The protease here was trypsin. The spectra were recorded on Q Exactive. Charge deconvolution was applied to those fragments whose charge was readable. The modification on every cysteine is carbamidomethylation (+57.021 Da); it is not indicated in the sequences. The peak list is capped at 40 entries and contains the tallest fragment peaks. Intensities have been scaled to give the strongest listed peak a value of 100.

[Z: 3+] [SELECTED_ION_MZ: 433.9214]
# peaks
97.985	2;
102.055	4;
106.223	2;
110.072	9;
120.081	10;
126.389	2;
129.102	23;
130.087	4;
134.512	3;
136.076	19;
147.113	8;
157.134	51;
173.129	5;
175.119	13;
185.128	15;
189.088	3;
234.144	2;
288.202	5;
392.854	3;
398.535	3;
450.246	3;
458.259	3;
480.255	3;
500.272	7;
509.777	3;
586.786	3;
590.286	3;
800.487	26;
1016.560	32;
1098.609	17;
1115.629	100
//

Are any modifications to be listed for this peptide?
No modifications to list.

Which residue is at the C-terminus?
The residue is arginine (R).

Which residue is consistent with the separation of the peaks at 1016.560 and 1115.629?
Delta = 99.069; match: valine (V) (residue mass 99.068).

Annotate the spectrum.
y1: 175.12
y6: 800.49
y7 2+: 458.26
y8: 1016.56
y9: 1115.63
b2: 185.13
b5: 500.27
y9-NH3: 1098.61
a2: 157.13

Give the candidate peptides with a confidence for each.
AIVTDLNNKRR
Confidence: 0.99

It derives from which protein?
Large ribosomal subunit protein uL4c (RPL4, O50061), residues 86 to 96; number of other genes with the same peptide: 2.

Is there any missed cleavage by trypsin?
The sequence shows 2: after K9 and R10.

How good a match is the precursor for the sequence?
Theory gives m/z 433.9212; the error is then +0.4 ppm.

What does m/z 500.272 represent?
At m/z 500.272 the ion is b5, which denotes the first 5 residues (AIVTD), charge 1+.